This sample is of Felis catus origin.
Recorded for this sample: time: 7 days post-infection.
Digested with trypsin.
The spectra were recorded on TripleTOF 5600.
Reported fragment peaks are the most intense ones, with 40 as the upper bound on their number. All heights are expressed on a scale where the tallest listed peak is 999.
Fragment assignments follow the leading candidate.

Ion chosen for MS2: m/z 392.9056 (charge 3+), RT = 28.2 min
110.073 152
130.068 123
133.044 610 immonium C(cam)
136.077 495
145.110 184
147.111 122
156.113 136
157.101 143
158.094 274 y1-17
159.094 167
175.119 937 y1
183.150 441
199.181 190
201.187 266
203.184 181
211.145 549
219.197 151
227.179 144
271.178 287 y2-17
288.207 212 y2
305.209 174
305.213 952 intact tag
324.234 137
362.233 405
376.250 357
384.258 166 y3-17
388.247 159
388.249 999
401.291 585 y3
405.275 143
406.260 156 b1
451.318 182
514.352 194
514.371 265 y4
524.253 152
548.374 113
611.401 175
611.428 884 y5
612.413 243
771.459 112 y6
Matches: {"(+304.21)-TC(+57.02)PLLLR": 0.99}
PTMs: an iTRAQ 8-plex tag on the N-terminus and carbamidomethylation on C2
Formula: C45[13C]7H93N14[15N]O13S
Matched intensity: 44%
Bond coverage: 6 of 6
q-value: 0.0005
Organism: Felis catus